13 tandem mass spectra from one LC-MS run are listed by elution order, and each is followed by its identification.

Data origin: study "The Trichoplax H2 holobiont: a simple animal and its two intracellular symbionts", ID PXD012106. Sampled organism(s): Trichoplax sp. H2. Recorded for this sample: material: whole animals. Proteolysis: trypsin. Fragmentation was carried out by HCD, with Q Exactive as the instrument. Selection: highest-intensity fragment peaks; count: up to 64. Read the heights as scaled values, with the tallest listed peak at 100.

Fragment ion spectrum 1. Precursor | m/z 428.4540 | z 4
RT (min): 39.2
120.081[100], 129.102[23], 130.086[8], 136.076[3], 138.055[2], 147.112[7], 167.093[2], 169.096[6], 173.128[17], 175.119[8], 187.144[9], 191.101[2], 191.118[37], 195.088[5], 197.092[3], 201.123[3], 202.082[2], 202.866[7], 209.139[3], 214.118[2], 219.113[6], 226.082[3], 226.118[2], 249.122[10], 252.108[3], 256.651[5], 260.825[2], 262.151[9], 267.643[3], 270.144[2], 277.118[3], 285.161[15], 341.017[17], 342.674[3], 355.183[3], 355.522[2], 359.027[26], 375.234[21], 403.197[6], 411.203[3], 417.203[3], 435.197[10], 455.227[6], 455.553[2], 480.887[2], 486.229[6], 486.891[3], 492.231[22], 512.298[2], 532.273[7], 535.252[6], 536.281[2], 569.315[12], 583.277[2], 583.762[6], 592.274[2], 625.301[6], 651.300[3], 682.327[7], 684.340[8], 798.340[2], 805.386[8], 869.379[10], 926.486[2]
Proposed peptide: AFENADHNKDGHLSR (confident, 99%)
Formula: C71H107N25O25
Monoisotopic mass: 1709.7870 Da
Precursor error: -0.1 ppm
From protein: EF-hand domain-containing protein (TRIADDRAFT_54259, B3RRJ3)
Location: 1020-1034
Residues the ladder does not order: A1-F2, A5-D6, N8-K9
Annotated peaks: immonium F (120.08) | a(2) (191.12) | y(3) (375.23) | internal LS-CO (173.13) | y(5)^2 (285.16) | y(5) (569.32) | internal FE-CO (249.12) | y(2) (262.15) | y(1) (175.12) | y(6) (684.34) | y(12)^2 (682.33) | y(9)^2 (532.27) | y(11)^2 (625.30) | b(2) (219.11) | y(12)^3 (455.23) | internal GH (195.09) | y(4)^2 (256.65) | internal FE (277.12) | y(9)^3 (355.18) | internal LS (201.12) | y(11)^3 (417.20) | y(6)^2 (342.67) | internal HN (252.11) | y(8) (926.49) | y(4) (512.30) | internal GH-CO (167.09)

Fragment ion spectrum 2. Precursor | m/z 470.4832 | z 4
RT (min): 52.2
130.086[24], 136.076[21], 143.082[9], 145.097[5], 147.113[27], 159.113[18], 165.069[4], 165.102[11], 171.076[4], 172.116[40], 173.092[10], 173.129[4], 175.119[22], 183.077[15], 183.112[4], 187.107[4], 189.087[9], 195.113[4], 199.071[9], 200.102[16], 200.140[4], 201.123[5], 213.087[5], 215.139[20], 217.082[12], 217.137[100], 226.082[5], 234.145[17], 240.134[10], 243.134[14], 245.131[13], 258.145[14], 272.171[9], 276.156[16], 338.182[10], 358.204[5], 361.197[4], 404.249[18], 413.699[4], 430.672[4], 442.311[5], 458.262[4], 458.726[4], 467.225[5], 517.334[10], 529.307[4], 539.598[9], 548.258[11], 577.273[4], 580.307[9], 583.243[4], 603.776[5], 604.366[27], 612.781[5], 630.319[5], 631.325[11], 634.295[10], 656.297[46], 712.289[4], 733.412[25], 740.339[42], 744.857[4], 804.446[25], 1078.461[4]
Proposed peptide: MLENKDNETAESIKEK (confident, 99%)
Formula: C77H131N21O31S
Monoisotopic mass: 1877.9041 Da
Precursor error: -0.2 ppm
From protein: Uncharacterized protein (TRIADDRAFT_64372, B3SBY2)
Location: 549-564
Residues the ladder does not order: M1-L2, E3-T9
Annotated peaks: a(2) (217.14) | y(1) (147.11) | y(5) (604.37) | y(7) (804.45) | y(6) (733.41) | y(1)-NH3 (130.09) | y(3) (404.25) | y(2) (276.16) | y(2)-H2O (258.15) | b(2) (245.13) | y(4) (517.33) | y(6)-H2O^2 (358.20) | internal ESIK (458.26) | y(13)-NH3^2 (744.86)

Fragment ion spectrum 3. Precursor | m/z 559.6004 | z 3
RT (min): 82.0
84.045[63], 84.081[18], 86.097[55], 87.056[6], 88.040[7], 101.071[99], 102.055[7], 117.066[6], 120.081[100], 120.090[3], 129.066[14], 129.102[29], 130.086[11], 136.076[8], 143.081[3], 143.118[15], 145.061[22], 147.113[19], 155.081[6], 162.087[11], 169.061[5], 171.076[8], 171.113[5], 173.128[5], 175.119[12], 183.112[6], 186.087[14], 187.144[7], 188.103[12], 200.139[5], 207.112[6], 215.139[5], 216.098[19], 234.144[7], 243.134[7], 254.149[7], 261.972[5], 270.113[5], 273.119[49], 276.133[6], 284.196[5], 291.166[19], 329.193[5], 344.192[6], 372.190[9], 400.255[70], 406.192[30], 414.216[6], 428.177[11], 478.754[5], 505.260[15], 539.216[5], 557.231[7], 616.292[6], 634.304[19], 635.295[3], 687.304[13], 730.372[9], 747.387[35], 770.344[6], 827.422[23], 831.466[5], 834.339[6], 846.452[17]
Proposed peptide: NTGQSSFQPSQDPGVK (probable, 90%)
Formula: C70H109N21O27
Monoisotopic mass: 1675.7802 Da
Precursor error: -0.5 ppm
From protein: Transaldolase (TRIADDRAFT_38460, B3SBL6)
Location: 190-205
Residues the ladder does not order: N1-T2, Q4-Q8, S10-D12, P13-V15
Annotated peaks: immonium F (120.08) | immonium Q (101.07) | y(4) (400.26) | immonium Q-NH3 (84.05) | b(3) (273.12) | y(1)-H2O (129.10) | y(8) (827.42) | y(1) (147.11) | b(2) (216.10) | immonium K-NH3 (84.08) | a(2) (188.10) | internal PSQD (428.18) | y(1)-NH3 (130.09) | y(7) (730.37) | b(6)-H2O (557.23) | immonium D (88.04) | internal PGV (254.15) | a(1) (87.06) | y(8)^2 (414.22)

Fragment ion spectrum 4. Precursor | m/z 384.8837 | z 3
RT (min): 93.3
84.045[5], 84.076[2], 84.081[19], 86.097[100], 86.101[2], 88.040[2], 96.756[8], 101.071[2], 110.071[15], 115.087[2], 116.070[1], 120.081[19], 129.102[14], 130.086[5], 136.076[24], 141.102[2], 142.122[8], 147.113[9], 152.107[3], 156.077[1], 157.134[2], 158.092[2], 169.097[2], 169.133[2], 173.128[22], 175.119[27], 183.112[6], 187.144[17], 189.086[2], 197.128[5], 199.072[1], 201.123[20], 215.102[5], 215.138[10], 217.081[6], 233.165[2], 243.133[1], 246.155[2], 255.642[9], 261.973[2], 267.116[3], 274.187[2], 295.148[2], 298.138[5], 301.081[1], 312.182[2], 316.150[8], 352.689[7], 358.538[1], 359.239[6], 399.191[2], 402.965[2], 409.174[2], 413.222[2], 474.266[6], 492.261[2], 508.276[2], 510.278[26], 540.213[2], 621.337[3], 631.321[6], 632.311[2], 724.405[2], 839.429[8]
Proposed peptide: LTVDTLPTHR (confident, 99%)
Formula: C50H85N15O16
Monoisotopic mass: 1151.6299 Da
Precursor error: -0.5 ppm
From protein: Uncharacterized protein (TRIADDRAFT_59896, B3S6R2)
Location: 268-277
Residues the ladder does not order: L1-T2, T5-L6
Annotated peaks: immonium L/I (86.10) | y(1) (175.12) | y(4) (510.28) | internal TV-CO (173.13) | internal TV (201.12) | a(2) (187.14) | immonium H (110.07) | b(2) (215.14) | y(4)^2 (255.64) | internal TVD (316.15) | y(7) (839.43) | internal DT (217.08) | internal TV-H2O (183.11) | internal TVD-H2O (298.14) | internal VD (215.10) | b(2)-H2O (197.13) | y(1)-NH3 (158.09) | y(6) (724.41) | immonium D (88.04) | y(3) (413.22) | y(2) (312.18) | internal DT-CO (189.09) | y(4)-H2O (492.26) | y(2)-NH3 (295.15) | internal DT-H2O (199.07)

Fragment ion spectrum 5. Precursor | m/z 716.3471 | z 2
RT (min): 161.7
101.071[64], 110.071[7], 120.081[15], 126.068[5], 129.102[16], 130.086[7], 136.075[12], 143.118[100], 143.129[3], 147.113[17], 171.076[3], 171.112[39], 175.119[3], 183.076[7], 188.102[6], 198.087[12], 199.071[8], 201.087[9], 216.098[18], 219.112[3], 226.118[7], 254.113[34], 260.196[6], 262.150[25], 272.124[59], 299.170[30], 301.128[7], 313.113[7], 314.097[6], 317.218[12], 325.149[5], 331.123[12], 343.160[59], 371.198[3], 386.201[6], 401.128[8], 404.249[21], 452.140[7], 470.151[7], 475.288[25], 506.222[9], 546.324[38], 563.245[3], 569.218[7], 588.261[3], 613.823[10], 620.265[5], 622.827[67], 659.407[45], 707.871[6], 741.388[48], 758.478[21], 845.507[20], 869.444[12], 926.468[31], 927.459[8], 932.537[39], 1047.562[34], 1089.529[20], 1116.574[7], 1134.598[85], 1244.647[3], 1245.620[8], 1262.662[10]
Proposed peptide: (+42.01)-ASAAYGGAPPVADSR (confident, 99%)
Formula: C61H94N18O22
Monoisotopic mass: 1430.6790 Da
Precursor error: +0.4 ppm
From protein: Uncharacterized protein (TRIADDRAFT_53676, B3RPV4)
Location: 2-16
Residues the ladder does not order: A1-S2, P9-D13
Annotated peaks: b(4) (343.16) | b(3) (272.12) | y(7) (741.39) | b(3)-H2O (254.11) | y(10) (926.47) | y(2) (262.15) | y(11) (1089.53) | y(9) (869.44) | immonium Y (136.08) | b(2) (201.09) | b(5) (506.22) | b(2)-H2O (183.08) | internal GAP (226.12) | b(7) (620.27) | b(4)-H2O (325.15) | y(7)^2 (371.20) | b(6) (563.25) | y(1) (175.12)
Probable co-eluting peptide: GIQSDSSVLAASGIK, 2+, precursor 716.89. Ions: y(1) (147.11) | b(2) (171.11) | y(2) (260.20) | b(3) (299.17) | y(3) (317.22) | b(4) (386.20) | y(4) (404.25) | y(5) (475.29) | y(6) (546.32) | b(6) (588.26) | y(7) (659.41) | y(8) (758.48) | y(9) (845.51) | y(10) (932.54) | y(11) (1047.56) | y(12) (1134.60) | y(13) (1262.66)

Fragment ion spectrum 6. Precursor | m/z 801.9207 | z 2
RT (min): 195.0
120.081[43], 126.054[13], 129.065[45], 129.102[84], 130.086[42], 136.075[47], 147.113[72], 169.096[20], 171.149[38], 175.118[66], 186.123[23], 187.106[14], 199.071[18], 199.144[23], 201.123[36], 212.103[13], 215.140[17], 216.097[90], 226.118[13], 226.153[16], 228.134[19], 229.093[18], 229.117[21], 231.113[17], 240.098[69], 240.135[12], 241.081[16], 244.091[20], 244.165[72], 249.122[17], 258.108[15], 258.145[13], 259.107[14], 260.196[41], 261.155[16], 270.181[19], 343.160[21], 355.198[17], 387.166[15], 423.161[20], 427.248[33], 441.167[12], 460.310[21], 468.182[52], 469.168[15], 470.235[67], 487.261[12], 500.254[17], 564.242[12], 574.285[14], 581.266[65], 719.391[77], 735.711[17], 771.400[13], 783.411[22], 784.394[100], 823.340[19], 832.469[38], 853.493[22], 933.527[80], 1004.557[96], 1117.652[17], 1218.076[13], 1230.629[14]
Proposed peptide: EQNNLATLSGDSIIK (confident, 99%)
Formula: C67H115N19O26
Monoisotopic mass: 1601.8261 Da
Precursor error: +0.5 ppm
From protein: mRNA decay factor PAT1 domain-containing protein (TRIADDRAFT_54328, B3RRQ6)
Location: 110-124
Residues the ladder does not order: E1-Q2, S9-D11, S12-I13
Annotated peaks: y(10) (1004.56) | y(1)-H2O (129.10) | y(9) (933.53) | y(7) (719.39) | y(1) (147.11) | b(2)-H2O (240.10) | internal QNNL (470.24) | b(5)-H2O (581.27) | b(4)-H2O (468.18) | y(1)-NH3 (130.09) | y(2) (260.20) | y(8) (832.47) | y(4) (460.31) | y(11) (1117.65) | b(2)-NH3 (241.08) | b(4)-NH3 (469.17) | b(2) (258.11) | internal LSG (258.15) | internal LSG-H2O (240.14)

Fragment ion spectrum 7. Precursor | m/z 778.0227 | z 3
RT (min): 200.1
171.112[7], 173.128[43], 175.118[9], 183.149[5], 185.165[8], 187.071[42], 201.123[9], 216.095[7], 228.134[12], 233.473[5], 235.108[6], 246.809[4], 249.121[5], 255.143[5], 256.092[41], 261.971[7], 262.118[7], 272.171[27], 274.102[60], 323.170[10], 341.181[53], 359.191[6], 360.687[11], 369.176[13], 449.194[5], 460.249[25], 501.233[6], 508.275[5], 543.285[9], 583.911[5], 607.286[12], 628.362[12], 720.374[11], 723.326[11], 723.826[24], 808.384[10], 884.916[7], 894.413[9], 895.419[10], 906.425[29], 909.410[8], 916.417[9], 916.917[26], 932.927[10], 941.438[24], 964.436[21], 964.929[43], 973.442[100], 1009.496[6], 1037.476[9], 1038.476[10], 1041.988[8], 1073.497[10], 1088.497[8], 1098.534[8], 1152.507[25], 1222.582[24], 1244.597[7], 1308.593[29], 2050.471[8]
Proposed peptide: ADSINTDGLHGVDMGELM(+15.99)STPR (confident, 99%)
Formula: C94H154N28O37S2
Monoisotopic mass: 2331.0471 Da
Precursor error: -0.4 ppm
From protein: phosphoenolpyruvate carboxykinase (GTP) (TRIADDRAFT_49773, B3RIR2)
Location: 547-568
Residues the ladder does not order: A1-D2, T6-D7, G8-L9, G11-V12, G15-E16, S19-T20
Annotated peaks: y(18)^2 (973.44) | b(3) (274.10) | internal SI-CO (173.13) | y(18)-NH3^2 (964.93) | b(2) (187.07) | b(3)-H2O (256.09) | y(8) (906.43) | y(12) (1308.59) | y(2) (272.17) | y(10) (1152.51) | y(4) (460.25) | y(18)-CH4SO^2 (941.44) | y(18)-H2O^2 (964.44) | b(4)-H2O (369.18) | y(5) (607.29) | internal IN (228.13) | y(13)^2 (723.33) | y(6) (720.37) | y(6)^2 (360.69) | y(20)^2 (1073.50) | y(15)^2 (808.38) | y(9) 13C (1038.48) | y(17)^2 (916.42) | internal SI (201.12) | y(1) (175.12) | y(9) (1037.48) | y(5)-CH4SO (543.29) | y(10)-CH4SO (1088.50) | y(12)-CH4SO (1244.60) | internal GL (171.11) | internal NT (216.10) | b(5) (501.23) | y(2)-NH3 (255.14)

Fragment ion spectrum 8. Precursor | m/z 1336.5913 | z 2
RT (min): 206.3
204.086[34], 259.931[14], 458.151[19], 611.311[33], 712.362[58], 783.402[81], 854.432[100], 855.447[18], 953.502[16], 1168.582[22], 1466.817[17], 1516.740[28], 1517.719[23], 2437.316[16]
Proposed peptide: SDSDAAASSSNYNSFSQVAATTTAYR (probable, 90%)
Formula: C110H166N32O46
Monoisotopic mass: 2671.1634 Da
Precursor error: +1.7 ppm
From protein: Peptidase S1 domain-containing protein (TRIADDRAFT_63971, B3RWR7)
Location: 205-230
Residues the ladder does not order: S1-Y12, N13-F15, S16-Q17, T22-R26
Annotated peaks: y(8) (854.43) | y(7) (783.40) | y(6) (712.36) | y(5) (611.31) | y(14) (1516.74) | y(11) (1168.58) | b(5)-H2O (458.15) | y(9) (953.50)

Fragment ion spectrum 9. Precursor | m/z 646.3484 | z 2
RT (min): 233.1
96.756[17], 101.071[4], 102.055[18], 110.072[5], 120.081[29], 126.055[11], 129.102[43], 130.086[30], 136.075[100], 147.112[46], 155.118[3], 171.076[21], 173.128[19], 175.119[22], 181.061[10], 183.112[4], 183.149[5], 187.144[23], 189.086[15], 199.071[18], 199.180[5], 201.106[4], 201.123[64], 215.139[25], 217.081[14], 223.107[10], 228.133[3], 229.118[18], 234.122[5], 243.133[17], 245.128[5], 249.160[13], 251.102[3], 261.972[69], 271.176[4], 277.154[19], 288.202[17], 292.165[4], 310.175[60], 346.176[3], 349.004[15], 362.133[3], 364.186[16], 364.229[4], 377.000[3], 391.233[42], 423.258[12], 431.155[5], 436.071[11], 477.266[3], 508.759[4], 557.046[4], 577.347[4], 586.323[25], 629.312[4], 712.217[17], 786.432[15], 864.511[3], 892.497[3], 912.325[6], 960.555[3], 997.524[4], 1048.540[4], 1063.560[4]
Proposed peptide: DLGNTSVTIPFK (probable, 90%)
Formula: C58H94N14O19
Monoisotopic mass: 1290.6820 Da
Precursor error: +0.2 ppm
From protein: Cell division control protein 73 C-terminal domain-containing protein (TRIADDRAFT_53180, B3RNI8)
Location: 417-428
Residues the ladder does not order: D1-L2, G3-I9, P10-F11
Annotated peaks: a(2) (201.12) | y(1) (147.11) | y(1)-H2O (129.10) | y(3) (391.23) | y(1)-NH3 (130.09) | immonium F (120.08) | y(2)-NH3 (277.15) | b(2) (229.12)

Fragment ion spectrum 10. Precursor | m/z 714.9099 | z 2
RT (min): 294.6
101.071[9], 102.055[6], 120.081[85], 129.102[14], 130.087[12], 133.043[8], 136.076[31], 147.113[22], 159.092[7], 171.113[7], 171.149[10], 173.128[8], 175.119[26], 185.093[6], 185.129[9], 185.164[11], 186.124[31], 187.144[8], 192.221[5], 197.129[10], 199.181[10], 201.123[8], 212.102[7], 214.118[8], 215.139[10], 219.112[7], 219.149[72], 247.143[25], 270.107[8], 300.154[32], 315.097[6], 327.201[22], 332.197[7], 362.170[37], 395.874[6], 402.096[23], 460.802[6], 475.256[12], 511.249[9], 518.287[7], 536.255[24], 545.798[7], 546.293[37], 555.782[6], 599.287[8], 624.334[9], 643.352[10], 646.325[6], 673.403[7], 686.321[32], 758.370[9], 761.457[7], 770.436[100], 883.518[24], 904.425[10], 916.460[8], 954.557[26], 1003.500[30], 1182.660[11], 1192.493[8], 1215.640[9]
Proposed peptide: FVDLAIPGDQLLK (confident, 99%)
Formula: C67H109N15O19
Monoisotopic mass: 1427.8024 Da
Precursor error: +2.0 ppm
From protein: Uncharacterized protein (TRIADDRAFT_52755, B3RK88)
Location: 178-190
Residues the ladder does not order: F1-V2, P7-L12
Annotated peaks: y(7) (770.44) | immonium F (120.08) | a(2) (219.15) | b(3) (362.17) | b(5) (546.29) | internal DLA (300.15) | y(9) (954.56) | b(2) (247.14) | y(8) (883.52) | y(1) (147.11) | y(1)-H2O (129.10) | b(4) (475.26) | y(1)-NH3 (130.09) | y(11) (1182.66) | internal PGDQL (511.25) | internal PGDQLL (624.33) | immonium Q (101.07) | internal LA (185.13) | internal PGD (270.11)

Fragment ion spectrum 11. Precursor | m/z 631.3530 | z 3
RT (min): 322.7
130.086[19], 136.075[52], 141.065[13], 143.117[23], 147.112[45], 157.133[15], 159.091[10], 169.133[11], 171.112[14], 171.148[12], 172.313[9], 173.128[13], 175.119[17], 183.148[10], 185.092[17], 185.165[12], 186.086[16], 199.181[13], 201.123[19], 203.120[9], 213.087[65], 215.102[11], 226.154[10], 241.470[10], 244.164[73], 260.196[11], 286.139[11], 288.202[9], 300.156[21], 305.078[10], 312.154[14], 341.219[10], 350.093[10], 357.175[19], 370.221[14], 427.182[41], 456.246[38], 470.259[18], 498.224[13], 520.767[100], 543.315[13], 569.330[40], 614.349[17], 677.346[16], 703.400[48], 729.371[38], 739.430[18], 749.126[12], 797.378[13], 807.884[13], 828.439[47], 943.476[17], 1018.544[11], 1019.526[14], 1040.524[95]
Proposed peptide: IADVAVIGIPDVDAGELPK (confident, 99%)
Formula: C85H142N20O28
Monoisotopic mass: 1891.0302 Da
Precursor error: +3.7 ppm
From protein: Luciferin 4-monooxygenase (TRIADDRAFT_56199, B3RXG4)
Location: 413-431
Residues the ladder does not order: I1-D3, V4-A5, I7-G8, G15-L17
Annotated peaks: y(10)^2 (520.77) | y(10) (1040.52) | y(2) (244.16) | internal PD (213.09) | y(8) (828.44) | y(1) (147.11) | internal PDVD (427.18) | b(6) (569.33) | y(7) (729.37) | internal VA-CO (143.12) | b(3) (300.16) | internal ADVA (357.18) | y(1)-NH3 (130.09) | b(8) (739.43) | b(5) (470.26) | y(6) (614.35) | y(9) (943.48) | internal PD-CO (185.09) | a(2) (157.13) | internal VA (171.11) | internal PDV (312.15) | y(5) (543.32) | internal ADV (286.14) | internal DV (215.10) | internal AVIG (341.22) | y(2)-H2O (226.15)

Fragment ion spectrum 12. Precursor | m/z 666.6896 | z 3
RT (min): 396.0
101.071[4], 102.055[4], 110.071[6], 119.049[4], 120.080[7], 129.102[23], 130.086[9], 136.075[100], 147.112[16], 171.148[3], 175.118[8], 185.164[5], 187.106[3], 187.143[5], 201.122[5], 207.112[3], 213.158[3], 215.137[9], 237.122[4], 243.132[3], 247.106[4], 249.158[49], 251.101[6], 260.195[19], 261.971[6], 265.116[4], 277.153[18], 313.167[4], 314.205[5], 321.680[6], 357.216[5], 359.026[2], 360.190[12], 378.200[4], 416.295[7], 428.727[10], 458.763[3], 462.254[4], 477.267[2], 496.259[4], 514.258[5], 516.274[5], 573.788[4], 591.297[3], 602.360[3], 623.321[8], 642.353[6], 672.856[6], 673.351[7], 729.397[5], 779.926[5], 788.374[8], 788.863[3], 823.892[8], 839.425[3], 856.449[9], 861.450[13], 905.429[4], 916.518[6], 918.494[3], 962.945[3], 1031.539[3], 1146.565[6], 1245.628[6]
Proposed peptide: YLYTLVVDDGEKADKLR (confident, 99%)
Formula: C90H144N22O29
Monoisotopic mass: 1997.0470 Da
Precursor error: +0.0 ppm
From protein: Large ribosomal subunit protein eL38 (TRIADDRAFT_63143, B3S9I1)
Location: 41-57
Residues the ladder does not order: Y1-L2, G10-K12, A13-D14, K15-L16
Annotated peaks: immonium Y (136.08) | a(2) (249.16) | b(2) (277.15) | y(15)^2 (861.45) | internal LYT-H2O (360.19) | internal TL (215.14) | y(1) (175.12) | y(11)^2 (623.32) | y(12)^2 13C (673.35) | y(3) (416.30) | y(8) (916.52) | y(11) (1245.63) | y(10) (1146.57) | y(12)^2 (672.86) | y(14)^2 (779.93) | y(6)-NH3^2 (357.22) | internal TL-CO (187.14) | y(9)^2 (516.27) | y(13)^2 (729.40) | internal TLV (314.21) | internal LV-CO (185.16) | internal YT-H2O (247.11) | internal YT (265.12) | internal LYT (378.20) | immonium E (102.06) | internal YT-CO (237.12) | y(10)^2 (573.79) | internal LV (213.16) | y(8)^2 (458.76) | y(9) (1031.54) | y(5) (602.36) | internal YTLV (477.27)

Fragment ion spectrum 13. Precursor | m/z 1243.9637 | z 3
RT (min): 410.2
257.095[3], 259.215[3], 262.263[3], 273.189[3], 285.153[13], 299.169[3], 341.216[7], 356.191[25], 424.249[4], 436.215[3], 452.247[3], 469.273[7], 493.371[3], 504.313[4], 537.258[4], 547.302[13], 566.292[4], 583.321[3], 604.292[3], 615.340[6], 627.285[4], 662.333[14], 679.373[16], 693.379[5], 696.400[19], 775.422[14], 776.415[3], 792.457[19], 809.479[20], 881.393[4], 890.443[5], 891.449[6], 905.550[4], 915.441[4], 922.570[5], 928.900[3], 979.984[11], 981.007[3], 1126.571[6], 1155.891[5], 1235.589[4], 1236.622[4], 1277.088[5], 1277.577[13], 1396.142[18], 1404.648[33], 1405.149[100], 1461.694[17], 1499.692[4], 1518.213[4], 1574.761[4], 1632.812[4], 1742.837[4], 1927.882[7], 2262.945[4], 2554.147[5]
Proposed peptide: AVNAINLLLPGTPTTYYGEEINMQHVDIDLSEAK (probable, 90%)
Formula: C165H261N41O55S
Monoisotopic mass: 3728.8607 Da
Precursor error: +2.3 ppm
From protein: Glycosyl hydrolase family 13 catalytic domain-containing protein (TRIADDRAFT_52838, B3RKN9)
Location: 434-467
Residues the ladder does not order: A1-N3, P10-T12, P13-Y17, G18-I21, N22-Q24, H25-V26, L30-K34
Annotated peaks: y(25)^2 13C (1405.15) | y(25)^2 (1404.65) | b(4) (356.19) | b(8) (809.48) | b(7) (696.40) | b(8)-NH3 (792.46) | y(25)-NH3^2 (1396.14) | b(7)-NH3 (679.37) | y(6) (662.33) | y(7) (775.42) | y(5) (547.30) | b(3) (285.15) | internal INL (341.22) | b(5) (469.27) | y(17) (1927.88) | y(10) (1126.57) | y(8) 13C (891.45) | y(8) (890.44) | y(22)^2 (1277.09) | b(9) (922.57) | y(13) (1499.69) | b(9)-NH3 (905.55) | y(11)-H2O (1236.62) | b(6)-NH3 (566.29) | internal NAI (299.17) | b(6) (583.32) | b(5)-NH3 (452.25)